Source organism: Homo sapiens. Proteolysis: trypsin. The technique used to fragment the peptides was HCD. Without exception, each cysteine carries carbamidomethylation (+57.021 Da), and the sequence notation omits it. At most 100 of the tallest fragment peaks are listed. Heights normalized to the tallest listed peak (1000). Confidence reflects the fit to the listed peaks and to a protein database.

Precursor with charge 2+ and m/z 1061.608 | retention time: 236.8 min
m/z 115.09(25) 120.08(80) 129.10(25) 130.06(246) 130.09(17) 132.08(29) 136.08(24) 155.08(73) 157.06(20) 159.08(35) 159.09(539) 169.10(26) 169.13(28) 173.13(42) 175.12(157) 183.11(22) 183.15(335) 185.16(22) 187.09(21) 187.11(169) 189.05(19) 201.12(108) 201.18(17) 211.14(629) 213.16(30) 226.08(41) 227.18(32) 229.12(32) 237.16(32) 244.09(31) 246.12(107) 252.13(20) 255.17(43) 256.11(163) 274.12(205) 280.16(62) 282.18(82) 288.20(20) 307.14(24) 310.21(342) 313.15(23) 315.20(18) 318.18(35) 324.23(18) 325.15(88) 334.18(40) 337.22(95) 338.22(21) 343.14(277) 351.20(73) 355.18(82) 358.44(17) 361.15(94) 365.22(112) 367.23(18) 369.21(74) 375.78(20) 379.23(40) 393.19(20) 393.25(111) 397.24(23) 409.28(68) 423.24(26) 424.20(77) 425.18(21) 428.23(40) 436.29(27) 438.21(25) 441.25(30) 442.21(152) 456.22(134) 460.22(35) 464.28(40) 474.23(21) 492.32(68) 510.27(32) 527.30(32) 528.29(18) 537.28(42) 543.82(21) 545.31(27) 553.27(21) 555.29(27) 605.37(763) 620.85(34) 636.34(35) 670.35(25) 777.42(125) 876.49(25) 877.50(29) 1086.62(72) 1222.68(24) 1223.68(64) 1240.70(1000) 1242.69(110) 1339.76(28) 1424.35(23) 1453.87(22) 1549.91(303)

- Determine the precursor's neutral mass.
  Subtract 1.00728 from the m/z and multiply the result by 2: 2121.201 Da.

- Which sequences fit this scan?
  VSWSLPLVPGPLVGDGFLLR
Assignment confidence: 99%

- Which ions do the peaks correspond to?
  - 1240.70: y12+
- 605.37: y5+
- 211.14: internal LP
- 159.09: immonium W
- 310.21: internal PLV
- 183.15: internal LP-CO
- 1549.91: y15+
- 343.14: internal SWS-H2O
- 274.12: internal SW
- 187.11: b2+
- 256.11: internal SW-H2O
- 175.12: y1+
- 442.21: b4-H2O+
- 777.42: y7+
- 365.22: internal PGPL
- 201.12: internal SL
- 246.12: internal SW-CO
- 361.15: internal SWS
- 355.18: b3-H2O+
- 120.08: immonium F
- 351.20: internal VPGP
- 155.08: internal PG
- 1086.62: y10+
- 1223.68: y12-NH3+
- 173.13: internal SL-CO
- 464.28: internal PLVPG
- 460.22: b4+
- 318.18: internal GFL
- 620.85: y12++
- 227.18: internal LL
- 213.16: internal LV
- 1339.76: y13+
- 555.29: b5-H2O+
- 169.10: b2-H2O+
- 670.35: b6+
- 876.49: y8+
- 1222.68: y12-H2O+
- 185.16: internal LV-CO
- 183.11: internal SL-H2O
- 543.82: y10++
- 474.23: internal SWSL
- 288.20: y2+
- 252.13: internal PGP
- 367.23: internal LVPG
- 324.23: internal LPL